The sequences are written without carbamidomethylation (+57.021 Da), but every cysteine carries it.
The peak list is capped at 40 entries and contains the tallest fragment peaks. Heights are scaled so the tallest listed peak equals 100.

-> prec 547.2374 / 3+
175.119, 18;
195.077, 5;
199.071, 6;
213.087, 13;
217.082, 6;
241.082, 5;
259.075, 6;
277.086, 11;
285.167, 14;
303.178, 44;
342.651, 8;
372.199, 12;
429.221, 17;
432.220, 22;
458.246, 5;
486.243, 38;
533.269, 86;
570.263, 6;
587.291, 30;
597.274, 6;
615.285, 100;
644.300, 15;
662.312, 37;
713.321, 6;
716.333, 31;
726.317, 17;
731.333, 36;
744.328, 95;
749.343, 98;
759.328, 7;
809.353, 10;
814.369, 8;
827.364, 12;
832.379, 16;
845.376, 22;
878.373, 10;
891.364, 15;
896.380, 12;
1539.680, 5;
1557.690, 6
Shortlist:
#1 RQSGGEEM[Oxidation]SETEQR - 99%
Formula: C61H102N22O29S; Error: -0.0 ppm; Matched intensity: 89%; Backbone bonds with an ion: 12 of 13; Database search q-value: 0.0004; Organism: Caenorhabditis elegans; Precursor neutral mass: 1638.690 Da
Annotated peaks: 615.285 -> b6, 749.343 -> y6, 744.328 -> b7, 533.269 -> y4, 303.178 -> y2, 486.243 -> b5, 662.312 -> y5, 731.333 -> y6-H2O, 716.333 -> a7, 587.291 -> a6, 432.220 -> y3, 175.119 -> y1, 726.317 -> b7-H2O, 429.221 -> b4, 832.379 -> y7-CH4SO, 644.300 -> y5-H2O, 891.364 -> b8, 285.167 -> b2, 896.380 -> y7, 372.199 -> b3, 827.364 -> b8-CH4SO, 277.086 -> internal-EM[Oxidation], 878.373 -> y7-H2O, 259.075 -> internal-EM[Oxidation]-H2O, 597.274 -> b6-H2O, 199.071 -> internal-SE-H2O, 217.082 -> internal-SE, 458.246 -> a5

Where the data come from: The sample was prepared from Caenorhabditis elegans. Sample conditions: strain: syp-4::ha(ie29); gfp::cosa-1(meIs8); genotype: HA-tagged SYP-4, GFP-tagged COSA-1; material: meiotic nuclei from germline; time: young adult (48 hours after L1); medium: peptone-enriched nematode growth medium with E. coli OP50; treatment: bait: anti-HA antibody (SYP-4::HA); extract: anti-HA immunoprecipitation, in-gel digestion. Enzyme: chymotrypsin.